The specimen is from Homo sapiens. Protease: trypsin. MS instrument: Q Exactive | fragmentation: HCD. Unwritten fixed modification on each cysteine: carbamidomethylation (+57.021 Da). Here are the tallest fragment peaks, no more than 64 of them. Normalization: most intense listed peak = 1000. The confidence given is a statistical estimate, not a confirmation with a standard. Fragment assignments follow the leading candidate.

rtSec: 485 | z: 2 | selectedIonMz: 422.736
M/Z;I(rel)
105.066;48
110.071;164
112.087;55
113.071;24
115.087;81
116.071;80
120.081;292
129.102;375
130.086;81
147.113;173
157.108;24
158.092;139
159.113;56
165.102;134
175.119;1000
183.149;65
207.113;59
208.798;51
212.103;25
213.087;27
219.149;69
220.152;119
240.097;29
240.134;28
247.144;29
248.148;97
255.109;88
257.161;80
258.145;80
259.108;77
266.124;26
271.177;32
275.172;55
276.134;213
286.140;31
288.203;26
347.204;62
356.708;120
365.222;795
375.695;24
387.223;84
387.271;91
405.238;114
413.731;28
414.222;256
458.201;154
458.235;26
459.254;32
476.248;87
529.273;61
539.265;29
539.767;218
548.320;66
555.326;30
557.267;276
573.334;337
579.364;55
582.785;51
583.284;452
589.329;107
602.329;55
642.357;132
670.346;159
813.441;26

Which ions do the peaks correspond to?
175.119 y1 +R; 288.203 y2 +I; 387.271 y3 +V; 573.334 y5 +GE; 365.222 y6++ +R; 458.201 b4; 557.267 b5 +V; 670.346 b6 +I; 157.108 y1-H2O; 158.092 y1-NH3; 271.177 y2-NH3; 555.326 y5-H2O; 356.708 y6-NH3++; 255.109 b2-NH3; 529.273 a5; 642.357 a6; 413.731 precursor-H2O++; 414.222 precursor-NH3++; 286.140 internal GEV; 112.087 imm(R-NH3)

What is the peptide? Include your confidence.
DRGEVIR (prob. 99%)

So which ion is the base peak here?
m/z 175.119, ion y1, the last residue (R), charge 1+.

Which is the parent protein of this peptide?
Titin (TTN, Q8WZ42), residues 7514 to 7520.

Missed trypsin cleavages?
It contains 1, located after R2.